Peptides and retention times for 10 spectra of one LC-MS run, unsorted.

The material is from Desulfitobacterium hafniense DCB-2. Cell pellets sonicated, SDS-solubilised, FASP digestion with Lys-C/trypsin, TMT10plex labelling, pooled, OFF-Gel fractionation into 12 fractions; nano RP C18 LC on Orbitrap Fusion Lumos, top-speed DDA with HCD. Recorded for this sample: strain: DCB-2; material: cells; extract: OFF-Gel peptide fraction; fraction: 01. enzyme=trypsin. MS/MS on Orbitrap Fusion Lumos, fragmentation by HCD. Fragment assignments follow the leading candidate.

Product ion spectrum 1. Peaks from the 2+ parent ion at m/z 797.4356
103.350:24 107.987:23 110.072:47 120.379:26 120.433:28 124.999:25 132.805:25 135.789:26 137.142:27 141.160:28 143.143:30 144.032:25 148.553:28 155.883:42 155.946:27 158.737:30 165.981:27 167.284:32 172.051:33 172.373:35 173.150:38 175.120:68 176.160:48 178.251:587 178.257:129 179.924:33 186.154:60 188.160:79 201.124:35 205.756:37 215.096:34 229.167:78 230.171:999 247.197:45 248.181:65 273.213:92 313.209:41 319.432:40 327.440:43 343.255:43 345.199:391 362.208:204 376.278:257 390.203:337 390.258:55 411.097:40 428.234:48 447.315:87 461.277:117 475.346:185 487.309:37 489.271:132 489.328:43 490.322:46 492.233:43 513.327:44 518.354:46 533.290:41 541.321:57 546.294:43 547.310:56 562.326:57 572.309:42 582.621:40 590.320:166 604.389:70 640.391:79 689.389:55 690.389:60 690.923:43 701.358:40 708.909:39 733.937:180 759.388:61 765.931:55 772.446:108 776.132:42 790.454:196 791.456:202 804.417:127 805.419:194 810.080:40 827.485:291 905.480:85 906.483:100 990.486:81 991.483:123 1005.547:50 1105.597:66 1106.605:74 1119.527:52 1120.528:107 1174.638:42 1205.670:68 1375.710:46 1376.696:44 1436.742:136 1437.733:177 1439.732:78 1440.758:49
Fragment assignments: intact tag = 230.171 | b1 = 390.203 | y1 = 376.278 | a1 = 362.208 | y5 = 790.454 | y2 = 475.346 | b3 = 590.320 | b2 = 489.271 | b5 = 804.417 | a2 = 461.277 | y5-H2O = 772.446 | y6 = 905.480 | b7 = 990.486 | y8 13C = 1106.605 | y3 = 604.389 | y8 = 1105.597 | a3 = 562.326 | b4 = 689.389 | b8 = 1119.527 | b3-H2O = 572.309
Assignment: [TMT6plex]-C[Carbamidomethyl]VTVDGEEVK[TMT6plex]
Match confidence: 99%
Recorded at 71.4 min

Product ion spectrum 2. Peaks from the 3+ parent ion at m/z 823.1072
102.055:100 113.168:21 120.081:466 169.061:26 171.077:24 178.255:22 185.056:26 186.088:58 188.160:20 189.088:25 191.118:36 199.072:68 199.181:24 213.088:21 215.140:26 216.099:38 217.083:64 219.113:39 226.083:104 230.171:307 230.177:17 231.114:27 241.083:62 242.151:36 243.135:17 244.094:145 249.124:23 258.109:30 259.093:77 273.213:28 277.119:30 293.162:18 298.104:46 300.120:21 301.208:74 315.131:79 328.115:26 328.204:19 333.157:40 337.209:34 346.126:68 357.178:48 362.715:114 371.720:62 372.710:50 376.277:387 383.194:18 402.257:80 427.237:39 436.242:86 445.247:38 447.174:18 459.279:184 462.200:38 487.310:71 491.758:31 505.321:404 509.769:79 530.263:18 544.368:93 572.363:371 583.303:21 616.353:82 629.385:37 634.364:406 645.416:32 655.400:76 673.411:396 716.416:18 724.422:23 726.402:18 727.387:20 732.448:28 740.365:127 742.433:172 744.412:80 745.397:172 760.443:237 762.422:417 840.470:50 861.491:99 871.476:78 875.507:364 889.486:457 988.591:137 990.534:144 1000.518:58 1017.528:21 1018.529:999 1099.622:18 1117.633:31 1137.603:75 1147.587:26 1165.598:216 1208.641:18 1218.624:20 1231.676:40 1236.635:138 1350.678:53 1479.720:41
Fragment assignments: b8 = 1018.529 | imm F = 120.081 | b7 = 889.486 | y4 = 762.422 | y3 = 634.364 | y2 = 505.321 | b5 = 673.411 | y1 = 376.277 | b4 = 572.363 | y5 = 875.507 | intact tag = 230.171 | b6 = 760.443 | b9 = 1165.598 | b3 = 459.279 | y4-NH3 = 745.397 | b6-H2O = 742.433 | int. NE = 244.094 | a8 = 990.534 | b10 = 1236.635 | y6 = 988.591 | int. NE-H2O = 226.083 | imm E = 102.055 | a7 = 861.491 | a4 = 544.368 | y3-H2O = 616.353 | y4-H2O = 744.412 | b2 = 402.257 | int. ANE = 315.131 | b7-H2O = 871.476 | int. EE = 259.093 | b5-H2O = 655.400 | a9 = 1137.603 | b1 = 301.208 | y2-H2O = 487.310 | int. SEE = 346.126 | int. SE-H2O = 199.072 | int. SE = 217.083 | int. EE-H2O = 241.083 | b8-H2O = 1000.518 | int. AN = 186.088 | b11 = 1350.678 | y4-H2O++ = 372.710 | int. NEL = 357.178 | b12 = 1479.720 | y8 = 1231.676 | int. FAN = 333.157 | int. FA = 219.113 | int. NE-CO = 216.099 | int. EFAN = 462.200 | int. FA-CO = 191.118 | int. LQ = 242.151 | a5 = 645.416 | y7 = 1117.633 | int. EF = 277.119 | int. QE = 258.109 | a1 = 273.213 | a6 = 732.448 | int. LT = 215.140 | int. SEE-H2O = 328.115 | b9-H2O = 1147.587 | int. TS = 189.088 | int. TS-H2O = 171.077 | int. EF-CO = 249.124 | b10-H2O = 1218.624 | a10 = 1208.641 | int. TSEE = 447.174 | y7-H2O = 1099.622 | int. EL = 243.135
Assignment: [TMT6plex]-ATGLTSEEFANELLQEEK[TMT6plex]
Match confidence: 99%
Recorded at 104.5 min

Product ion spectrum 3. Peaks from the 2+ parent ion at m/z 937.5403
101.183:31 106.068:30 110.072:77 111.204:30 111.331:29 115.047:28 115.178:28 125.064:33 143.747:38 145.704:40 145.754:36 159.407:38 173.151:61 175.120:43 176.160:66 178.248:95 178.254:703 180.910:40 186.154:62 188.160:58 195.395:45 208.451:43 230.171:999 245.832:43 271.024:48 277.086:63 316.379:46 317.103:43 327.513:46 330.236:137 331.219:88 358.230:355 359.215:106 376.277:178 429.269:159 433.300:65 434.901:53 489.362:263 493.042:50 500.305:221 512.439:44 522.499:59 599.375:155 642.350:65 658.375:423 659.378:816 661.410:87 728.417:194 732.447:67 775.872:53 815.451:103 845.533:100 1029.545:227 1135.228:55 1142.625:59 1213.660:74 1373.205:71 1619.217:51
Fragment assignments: intact tag = 230.171 | b1 = 358.230 | y2 = 489.362 | b8 = 1029.545 | b3 = 500.305 | b5 = 728.417 | y1 = 376.277 | b2 = 429.269 | b4 = 599.375 | a1 = 330.236 | b6 = 815.451 | y6 = 845.533 | y4 = 661.410 | b10 = 1213.660 | y5 = 732.447 | b9 = 1142.625
Assignment: [TMT6plex]-QAAVESVDLAGDIK[TMT6plex]
Match confidence: 99%
Recorded at 89.2 min

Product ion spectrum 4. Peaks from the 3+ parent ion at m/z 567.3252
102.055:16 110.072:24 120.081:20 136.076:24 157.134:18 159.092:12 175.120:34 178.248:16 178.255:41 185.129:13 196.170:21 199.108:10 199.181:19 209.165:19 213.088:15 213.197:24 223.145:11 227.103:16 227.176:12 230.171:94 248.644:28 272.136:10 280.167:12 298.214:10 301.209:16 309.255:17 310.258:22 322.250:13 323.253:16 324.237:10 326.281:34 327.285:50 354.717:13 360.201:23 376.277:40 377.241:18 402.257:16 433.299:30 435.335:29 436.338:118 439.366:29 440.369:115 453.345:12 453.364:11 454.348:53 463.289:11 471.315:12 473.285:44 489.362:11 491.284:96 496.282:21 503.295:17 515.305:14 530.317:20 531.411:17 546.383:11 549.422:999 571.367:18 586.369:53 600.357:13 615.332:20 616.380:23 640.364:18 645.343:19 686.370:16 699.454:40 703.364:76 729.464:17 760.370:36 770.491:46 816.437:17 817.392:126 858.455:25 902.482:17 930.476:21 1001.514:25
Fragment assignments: b6 = 817.392 | intact tag = 230.171 | y5 = 586.369 | y7 = 770.491 | y4 = 473.285 | y6 = 699.454 | b5 = 760.370 | y1 = 175.120 | b8 = 1001.514 | y3 = 360.201 | b7 = 930.476 | b3 = 530.317 | b4 = 645.343 | a7 = 902.482 | b2 = 402.257 | b1 = 301.209 | y2-NH3 = 272.136
Assignment: [TMT6plex]-ATQDDGIAIILANR
Match confidence: 99%
Recorded at 96.4 min

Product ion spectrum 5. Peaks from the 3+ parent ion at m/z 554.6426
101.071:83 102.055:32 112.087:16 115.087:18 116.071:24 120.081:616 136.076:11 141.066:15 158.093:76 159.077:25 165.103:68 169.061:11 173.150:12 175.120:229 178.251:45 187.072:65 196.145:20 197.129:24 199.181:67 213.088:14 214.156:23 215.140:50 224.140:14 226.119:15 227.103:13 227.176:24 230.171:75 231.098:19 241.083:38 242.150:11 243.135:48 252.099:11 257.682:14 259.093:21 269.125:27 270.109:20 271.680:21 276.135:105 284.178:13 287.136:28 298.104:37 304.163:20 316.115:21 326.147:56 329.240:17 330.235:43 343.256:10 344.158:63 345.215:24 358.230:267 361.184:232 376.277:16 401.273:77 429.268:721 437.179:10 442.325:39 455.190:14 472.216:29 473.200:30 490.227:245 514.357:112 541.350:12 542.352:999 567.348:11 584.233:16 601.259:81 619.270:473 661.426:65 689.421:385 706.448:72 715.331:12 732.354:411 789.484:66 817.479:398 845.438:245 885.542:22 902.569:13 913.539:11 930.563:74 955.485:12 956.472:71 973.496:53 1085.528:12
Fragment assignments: b3 = 542.352 | b2 = 429.268 | imm F = 120.081 | y5 = 619.270 | y6 = 732.354 | b5 = 817.479 | b4 = 689.421 | b1 = 358.230 | y4 = 490.227 | y7 = 845.438 | y3 = 361.184 | y1 = 175.120 | a3 = 514.357 | int. FQ = 276.135 | imm Q = 101.071 | y5-H2O = 601.259 | a2 = 401.273 | y1-NH3 = 158.093 | intact tag = 230.171 | b6 = 930.563 | y8-NH3 = 956.472 | int. LI-CO = 199.181 | a5 = 789.484 | a4 = 661.426 | int. EG = 187.072 | y3-NH3 = 344.158 | y8 = 973.496 | int. IE-CO = 215.140 | int. IE = 243.135 | a1 = 330.235 | int. EE-H2O = 241.083 | int. EEG-H2O = 298.104 | imm E = 102.055 | y4-NH3 = 473.200 | y4-H2O = 472.216 | y2-NH3 = 287.136 | int. EG-CO = 159.077 | int. LI = 227.176 | int. QL-CO = 214.156 | int. EEG = 316.115 | int. EE = 259.093 | y2 = 304.163 | int. EE-CO = 231.098 | imm R-NH3 = 112.087 | a6 = 902.569 | y8-H2O = 955.485 | y6-NH3 = 715.331 | b6-NH3 = 913.539 | int. QL = 242.150 | int. EG-H2O = 169.061
Assignment: [TMT6plex]-QALFQLIEEGER
Match confidence: 99%
Recorded at 107.2 min

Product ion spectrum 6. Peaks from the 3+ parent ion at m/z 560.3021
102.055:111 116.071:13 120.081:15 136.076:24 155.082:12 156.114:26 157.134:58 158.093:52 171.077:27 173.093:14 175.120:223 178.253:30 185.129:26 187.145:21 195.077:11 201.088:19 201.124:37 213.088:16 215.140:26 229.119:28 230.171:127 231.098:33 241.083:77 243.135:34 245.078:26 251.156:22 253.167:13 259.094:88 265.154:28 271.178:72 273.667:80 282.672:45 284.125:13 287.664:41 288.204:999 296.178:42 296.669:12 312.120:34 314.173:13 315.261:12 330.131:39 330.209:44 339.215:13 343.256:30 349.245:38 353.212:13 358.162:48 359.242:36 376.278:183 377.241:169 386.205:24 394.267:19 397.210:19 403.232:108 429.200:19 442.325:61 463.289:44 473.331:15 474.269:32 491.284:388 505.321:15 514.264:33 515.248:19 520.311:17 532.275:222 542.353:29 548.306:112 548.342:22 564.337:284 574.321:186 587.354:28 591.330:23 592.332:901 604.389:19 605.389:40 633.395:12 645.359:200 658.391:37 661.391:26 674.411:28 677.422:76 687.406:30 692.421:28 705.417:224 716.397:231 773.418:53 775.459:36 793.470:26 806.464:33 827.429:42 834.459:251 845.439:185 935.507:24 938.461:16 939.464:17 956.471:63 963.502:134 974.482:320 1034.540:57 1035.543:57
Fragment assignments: y2 = 288.204 | b3 = 592.332 | b2 = 491.284 | y8 = 974.482 | a3 = 564.337 | b5 = 834.459 | y6 = 716.397 | b4 = 705.417 | y1 = 175.120 | y4 = 532.275 | y5 = 645.359 | b3-H2O = 574.321 | y7 = 845.439 | b1 = 377.241 | b6 = 963.502 | intact tag = 230.171 | imm E = 102.055 | y3 = 403.232 | int. EE = 259.094 | int. EE-H2O = 241.083 | a4 = 677.422 | y2-NH3 = 271.178 | y8-H2O = 956.471 | int. AI-CO = 157.134 | b7 = 1034.540 | b7 13C = 1035.543 | y1-NH3 = 158.093 | int. IED = 358.162 | a2 = 463.289 | y7-H2O = 827.429 | int. EEA = 330.131 | a1 = 349.245 | int. DI-CO = 201.124 | int. EEA-H2O = 312.120 | int. IE = 243.135 | int. EE-CO = 231.098 | y4-H2O = 514.264 | a5 = 806.464 | b4-H2O = 687.406 | int. DI = 229.119 | int. ED = 245.078 | int. TI = 215.140 | int. AI = 185.129 | a6 = 935.507 | y3-NH3 = 386.205 | int. TI-CO = 187.145 | int. EA = 201.088 | y4-NH3 = 515.248 | int. AIED = 429.200 | imm F = 120.081 | int. EA-CO = 173.093 | int. EAI = 314.173
Assignment: [TMT6plex]-FNTIEEAIEDIR
Match confidence: 99%
Recorded at 115.6 min

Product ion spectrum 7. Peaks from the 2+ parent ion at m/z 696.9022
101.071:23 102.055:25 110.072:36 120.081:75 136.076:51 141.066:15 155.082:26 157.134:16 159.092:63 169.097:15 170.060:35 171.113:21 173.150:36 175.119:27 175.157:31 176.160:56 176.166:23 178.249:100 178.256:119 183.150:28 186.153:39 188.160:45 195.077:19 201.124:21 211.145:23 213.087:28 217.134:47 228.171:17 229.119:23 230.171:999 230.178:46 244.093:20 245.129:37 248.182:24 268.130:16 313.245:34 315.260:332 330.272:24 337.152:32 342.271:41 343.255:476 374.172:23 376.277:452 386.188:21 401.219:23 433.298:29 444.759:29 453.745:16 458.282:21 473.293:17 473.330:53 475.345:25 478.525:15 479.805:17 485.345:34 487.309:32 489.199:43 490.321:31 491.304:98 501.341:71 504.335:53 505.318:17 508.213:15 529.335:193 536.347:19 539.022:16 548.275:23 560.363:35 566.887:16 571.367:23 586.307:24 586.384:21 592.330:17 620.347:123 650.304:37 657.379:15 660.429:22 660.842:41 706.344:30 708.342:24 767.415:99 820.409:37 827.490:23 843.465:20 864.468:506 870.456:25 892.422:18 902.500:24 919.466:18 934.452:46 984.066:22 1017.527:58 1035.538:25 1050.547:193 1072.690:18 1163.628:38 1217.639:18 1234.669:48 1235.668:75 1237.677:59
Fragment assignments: intact tag = 230.171 | y5 = 864.468 | b1 = 343.255 | y1 = 376.277 | a1 = 315.260 | y6 = 1050.547 | b2 = 529.335 | y3 = 620.347 | y4 = 767.415 | y2 = 491.304 | imm F = 120.081 | a2 = 501.341 | imm W = 159.092 | b6 = 1017.527 | int. PF-CO = 217.134 | int. PFED = 489.199 | int. PF = 245.129 | imm E = 102.055 | b5 = 902.500 | int. PFE = 374.172 | y2-H2O = 473.293
Assignment: [TMT6plex]-IWPFEDK[TMT6plex]
Match confidence: 99%
Recorded at 105.4 min

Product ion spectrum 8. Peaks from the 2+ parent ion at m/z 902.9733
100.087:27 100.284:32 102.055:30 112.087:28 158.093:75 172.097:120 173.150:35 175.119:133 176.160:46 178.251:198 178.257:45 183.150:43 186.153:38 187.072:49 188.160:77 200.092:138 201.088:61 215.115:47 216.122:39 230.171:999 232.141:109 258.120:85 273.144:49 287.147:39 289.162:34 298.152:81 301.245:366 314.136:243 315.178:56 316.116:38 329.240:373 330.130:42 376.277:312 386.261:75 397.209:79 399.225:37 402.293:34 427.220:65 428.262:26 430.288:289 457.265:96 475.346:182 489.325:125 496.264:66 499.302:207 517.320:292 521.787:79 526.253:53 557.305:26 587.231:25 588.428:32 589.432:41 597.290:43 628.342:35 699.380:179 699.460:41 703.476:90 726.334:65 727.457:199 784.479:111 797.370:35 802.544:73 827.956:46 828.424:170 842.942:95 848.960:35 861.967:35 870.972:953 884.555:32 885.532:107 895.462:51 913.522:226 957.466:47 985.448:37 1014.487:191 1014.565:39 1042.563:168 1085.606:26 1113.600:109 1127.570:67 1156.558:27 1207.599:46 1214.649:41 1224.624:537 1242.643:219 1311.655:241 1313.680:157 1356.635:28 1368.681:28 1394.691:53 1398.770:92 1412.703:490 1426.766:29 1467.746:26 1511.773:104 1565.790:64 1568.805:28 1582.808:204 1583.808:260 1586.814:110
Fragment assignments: intact tag = 230.171 | p-CH4SO++ = 870.972 | b10-H2O = 1224.624 | y14-CH4SO = 1412.703 | b1 = 329.240 | a1 = 301.245 | b3 = 517.320 | b2 = 430.288 | y13-CH4SO = 1311.655 | b7 = 913.522 | b10 = 1242.643 | y5-CH4SO = 499.302 | b5 = 727.457 | y10-CH4SO = 1014.487 | y7-CH4SO = 699.380 | y8-CH4SO = 828.424 | b8 = 1042.563 | b11 = 1313.680 | y1 = 175.119 | a3 = 489.325 | b6 = 784.479 | y2 = 232.141 | b9 = 1113.600 | a7 = 885.532 | a12 = 1398.770 | int. PLGE = 397.209 | y1-NH3 = 158.093 | y11-CH4SO = 1127.570 | y3-CH4SO = 315.178 | int. PLGEE = 526.253 | y9-CH4SO = 957.466 | y2-NH3 = 215.115 | int. PLGEEA = 597.290 | int. EEA = 330.130 | a5 = 699.460 | a10 = 1214.649 | a8 = 1014.565 | int. GEE = 316.116 | int. TSPL = 399.225 | y6-CH4SO = 628.342 | a2 = 402.293 | imm E = 102.055 | b12 = 1426.766 | imm R-NH3 = 112.087 | a9 = 1085.606 | y4-CH4SO = 428.262
Assignment: [TMT6plex]-VTSPLGEEAEAIM[Oxidation]GR
Match confidence: 99%
Recorded at 85.8 min

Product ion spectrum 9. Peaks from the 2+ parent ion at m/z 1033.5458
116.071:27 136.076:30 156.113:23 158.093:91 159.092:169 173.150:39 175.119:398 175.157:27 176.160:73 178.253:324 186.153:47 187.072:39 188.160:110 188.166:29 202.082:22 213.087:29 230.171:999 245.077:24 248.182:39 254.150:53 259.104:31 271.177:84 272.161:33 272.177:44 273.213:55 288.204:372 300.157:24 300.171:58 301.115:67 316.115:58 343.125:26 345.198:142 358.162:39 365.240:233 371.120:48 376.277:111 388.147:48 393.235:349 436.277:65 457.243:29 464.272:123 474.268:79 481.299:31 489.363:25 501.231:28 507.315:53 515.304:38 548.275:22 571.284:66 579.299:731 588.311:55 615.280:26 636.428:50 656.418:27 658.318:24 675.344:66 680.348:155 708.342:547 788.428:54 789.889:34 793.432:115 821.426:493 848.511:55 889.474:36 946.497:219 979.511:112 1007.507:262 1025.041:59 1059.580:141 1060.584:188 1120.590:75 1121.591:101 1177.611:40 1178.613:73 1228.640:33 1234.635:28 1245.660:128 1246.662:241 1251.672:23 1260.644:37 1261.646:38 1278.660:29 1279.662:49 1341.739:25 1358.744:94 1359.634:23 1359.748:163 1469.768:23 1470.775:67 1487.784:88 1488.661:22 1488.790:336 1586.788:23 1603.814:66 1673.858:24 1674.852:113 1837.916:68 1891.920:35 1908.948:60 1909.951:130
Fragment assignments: intact tag = 230.171 | b3 = 579.299 | b4 = 708.342 | b5 = 821.426 | y1 = 175.119 | y2 = 288.204 | b1 = 393.235 | b6 = 1007.507 | a1 = 365.240 | y9 = 946.497 | imm W = 159.092 | a4 = 680.348 | y10 = 1059.580 | y11 = 1245.660 | b2 = 464.272 | a5 = 793.432 | a6 = 979.511 | b7 13C = 1121.591 | y12 = 1358.744 | y1-NH3 = 158.093 | y13 = 1487.784 | y2-NH3 = 271.177 | y4 = 474.268 | b7 = 1120.590 | y13-NH3 = 1470.775 | int. NGE = 301.115 | y5-NH3 = 571.284 | y6 = 675.344 | a2 = 436.277 | int. LW = 300.171 | int. ADE = 316.115 | y5 = 588.311 | y7 = 788.428 | int. LGT-H2O = 254.150 | int. SNGE = 388.147 | int. LW-CO = 272.177 | b8 = 1177.611 | int. DEL = 358.162 | int. AD = 187.072 | b9-H2O 13C = 1261.646 | b9-H2O = 1260.644 | y8 = 889.474 | int. LGT = 272.161 | y11-NH3 = 1228.640 | int. SNG = 259.104 | imm Y = 136.076 | y4-NH3 = 457.243 | b9 = 1278.660 | int. GEI = 300.157 | int. DE = 245.077 | y6-NH3 = 658.318 | y15 = 1673.858 | y13-H2O = 1469.768 | int. SN = 202.082
Assignment: [TMT6plex]-YADELWLGTLSNGEIR
Match confidence: 99%
Recorded at 110.9 min

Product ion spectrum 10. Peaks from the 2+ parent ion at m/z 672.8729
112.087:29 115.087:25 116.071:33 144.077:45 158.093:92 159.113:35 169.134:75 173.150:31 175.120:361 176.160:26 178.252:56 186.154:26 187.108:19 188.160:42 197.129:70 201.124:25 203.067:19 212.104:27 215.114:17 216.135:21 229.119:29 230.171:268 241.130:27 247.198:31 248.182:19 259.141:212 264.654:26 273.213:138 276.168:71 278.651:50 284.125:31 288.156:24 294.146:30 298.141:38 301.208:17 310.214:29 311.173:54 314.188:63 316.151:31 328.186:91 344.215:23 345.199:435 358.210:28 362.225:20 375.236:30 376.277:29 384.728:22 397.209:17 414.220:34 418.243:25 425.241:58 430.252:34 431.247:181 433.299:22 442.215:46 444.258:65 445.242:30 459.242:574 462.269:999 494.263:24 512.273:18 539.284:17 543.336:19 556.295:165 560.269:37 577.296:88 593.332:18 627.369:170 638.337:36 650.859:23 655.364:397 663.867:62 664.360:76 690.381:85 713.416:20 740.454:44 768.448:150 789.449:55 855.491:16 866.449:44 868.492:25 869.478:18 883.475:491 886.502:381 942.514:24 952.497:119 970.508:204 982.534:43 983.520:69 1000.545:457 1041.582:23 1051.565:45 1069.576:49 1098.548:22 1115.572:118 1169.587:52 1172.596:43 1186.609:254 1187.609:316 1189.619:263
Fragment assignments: y4 = 462.269 | b2 = 459.242 | b6 = 883.475 | y9 = 1000.545 | b1 = 345.199 | b4 = 655.364 | y8 = 886.502 | y1 = 175.120 | intact tag = 230.171 | y2-NH3 = 259.141 | b7 = 970.508 | a2 = 431.247 | a4 = 627.369 | b3 = 556.295 | b5 = 768.448 | b7-H2O = 952.497 | y1-NH3 = 158.093 | int. VID = 328.186 | y5 = 577.296 | y6 = 690.381 | p-NH3++ = 664.360 | int. PV-CO = 169.134 | y2 = 276.168 | int. PV = 197.129 | y9-NH3 = 983.520 | y4-H2O = 444.258 | p-H2O++ = 663.867 | int. PVID = 425.241 | y7 = 789.449 | int. NPV = 311.173 | b8 = 1069.576 | b2-NH3 = 442.215 | b8-H2O = 1051.565 | a5 = 740.454 | b6-NH3 = 866.449 | y9-H2O = 982.534 | int. IDS-H2O = 298.141 | y5-NH3 = 560.269 | b4-NH3 = 638.337 | int. SV-CO = 159.113 | int. IDS = 316.151 | y4-NH3 = 445.242 | y3 = 375.236 | int. ID = 229.119 | int. PVI = 310.214 | imm R-NH3 = 112.087 | y3-NH3 = 358.210 | int. NP = 212.104 | int. VT = 201.124 | y8-H2O = 868.492 | int. SVT = 288.156 | a7 = 942.514 | a8 = 1041.582 | int. SV = 187.108 | int. DS = 203.067 | y8-NH3 = 869.478 | int. PVIDS = 512.273
Assignment: [TMT6plex]-DNPVIDSVTR
Match confidence: 99%
Recorded at 74.1 min